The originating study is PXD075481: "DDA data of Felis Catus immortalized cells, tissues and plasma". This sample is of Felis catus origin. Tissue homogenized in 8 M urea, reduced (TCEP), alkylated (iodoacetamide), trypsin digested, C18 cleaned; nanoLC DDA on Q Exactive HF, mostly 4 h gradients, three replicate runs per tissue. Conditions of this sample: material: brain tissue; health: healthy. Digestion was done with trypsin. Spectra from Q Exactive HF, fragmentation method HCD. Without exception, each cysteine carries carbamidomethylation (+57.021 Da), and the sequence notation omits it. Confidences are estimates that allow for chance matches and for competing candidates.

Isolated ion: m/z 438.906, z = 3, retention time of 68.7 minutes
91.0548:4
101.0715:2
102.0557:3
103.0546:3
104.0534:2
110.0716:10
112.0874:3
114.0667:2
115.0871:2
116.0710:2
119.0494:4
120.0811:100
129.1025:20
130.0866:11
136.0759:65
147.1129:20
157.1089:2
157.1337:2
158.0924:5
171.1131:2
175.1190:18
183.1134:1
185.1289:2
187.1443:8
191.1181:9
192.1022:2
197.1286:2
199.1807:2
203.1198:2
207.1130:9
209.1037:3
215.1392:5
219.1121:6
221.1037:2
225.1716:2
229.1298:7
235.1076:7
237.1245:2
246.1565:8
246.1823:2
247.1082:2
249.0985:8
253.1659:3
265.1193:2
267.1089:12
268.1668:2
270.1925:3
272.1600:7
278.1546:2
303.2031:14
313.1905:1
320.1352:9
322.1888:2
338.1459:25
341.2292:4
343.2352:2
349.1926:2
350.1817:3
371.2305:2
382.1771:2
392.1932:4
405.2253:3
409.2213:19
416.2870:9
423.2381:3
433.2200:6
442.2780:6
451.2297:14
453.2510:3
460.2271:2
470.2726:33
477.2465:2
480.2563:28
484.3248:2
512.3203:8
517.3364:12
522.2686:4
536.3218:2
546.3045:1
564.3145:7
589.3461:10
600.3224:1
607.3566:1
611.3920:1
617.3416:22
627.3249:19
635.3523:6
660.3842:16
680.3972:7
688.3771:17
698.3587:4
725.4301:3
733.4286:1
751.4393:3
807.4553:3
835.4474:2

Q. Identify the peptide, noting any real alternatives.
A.
#1 RIAEFAFAYAR | very high

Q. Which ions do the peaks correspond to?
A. 102.0557 [imm E] | 112.0874 [imm R-NH3] | 120.0811 [imm F] | 136.0759 [imm Y] | 157.1089 [y1-H2O] | 157.1337 [int(IA-CO)] | 158.0924 [y1-NH3] | 175.1190 [y1] | 185.1289 [int(IA)] | 191.1181 [int(FA-CO)] | 207.1130 [int(AY-CO)] | 219.1121 [int(FA)] | 229.1298 [y2-NH3] | 235.1076 [int(AY)] | 246.1565 [y2] | 253.1659 [b2-NH3] | 270.1925 [b2] | 341.2292 [b3] | 382.1771 [int(FAY)] | 392.1932 [y3-NH3] | 409.2213 [y3] | 442.2780 [a4] | 470.2726 [b4] | 480.2563 [y4] | 589.3461 [a5] | 617.3416 [b5] | 627.3249 [y5] | 660.3842 [a6] | 688.3771 [b6] | 698.3587 [y6] | 807.4553 [a7] | 835.4474 [b7]

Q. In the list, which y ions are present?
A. y1, y2, y3, y4, y5 and y6.

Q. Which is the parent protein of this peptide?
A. Isocitrate dehydrogenase [NAD] subunit, mitochondrial (IDH3A, A0ABI7Z6N7), residues 178 to 188.